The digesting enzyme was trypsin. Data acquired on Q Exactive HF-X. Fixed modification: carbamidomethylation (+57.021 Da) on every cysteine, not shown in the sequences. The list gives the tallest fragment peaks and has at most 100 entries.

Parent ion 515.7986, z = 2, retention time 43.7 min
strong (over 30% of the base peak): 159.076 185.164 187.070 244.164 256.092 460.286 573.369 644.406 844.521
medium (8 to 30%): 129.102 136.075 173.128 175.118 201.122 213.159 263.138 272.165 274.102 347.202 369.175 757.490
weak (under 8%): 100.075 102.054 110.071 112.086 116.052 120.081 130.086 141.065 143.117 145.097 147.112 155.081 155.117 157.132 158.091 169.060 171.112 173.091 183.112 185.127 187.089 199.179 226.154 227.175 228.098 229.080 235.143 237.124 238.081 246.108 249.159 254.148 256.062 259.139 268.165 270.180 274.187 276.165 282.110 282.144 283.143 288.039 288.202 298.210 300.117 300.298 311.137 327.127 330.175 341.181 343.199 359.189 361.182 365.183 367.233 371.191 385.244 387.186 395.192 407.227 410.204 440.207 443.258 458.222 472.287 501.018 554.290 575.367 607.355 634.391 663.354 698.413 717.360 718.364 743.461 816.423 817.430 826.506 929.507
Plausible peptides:
- GESLAITLAR, high, 90%
- GESLAILTAR, very low, 5%
Mods: none
Elemental formula: C44H79N13O15
Precursor mass error: +0.8 ppm
Share of listed intensity explained: 59%
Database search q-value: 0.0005
Protein's organism: Mus musculus
Observed mass: 1029.583 Da
Order taken from the database: G1-E2, T7-A9
Fragment ions (best match):
175.118	y1+
460.286	y4+
573.369	y5+
644.406	y6+
757.490	y7+
844.521	y8+
187.070	b2+
274.102	b3+
387.186	b4+
458.222	b5+
158.091	y1-NH3+
443.258	y4-NH3+
826.506	y8-H2O+
169.060	b2-H2O+
256.092	b3-H2O+
369.175	b4-H2O+
159.076	a2+
246.108	a3+
359.189	a4+
157.132	int(LA-CO)
173.128	int(SL-CO)
183.112	int(SL-H2O)
185.127	int(LA)
201.122	int(SL)
298.210	int(LAI)
385.244	int(SLAI)
102.054	immonium E
112.086	immonium R-NH3
Further peaks fit a co-eluting peptide: VLVYFYPK/2 at m/z 514.79, with y1+ 147.112, b2+ 213.159, y2+ 244.164, y3+ 407.227, y5+ 717.360, y6+ 816.423, y7+ 929.507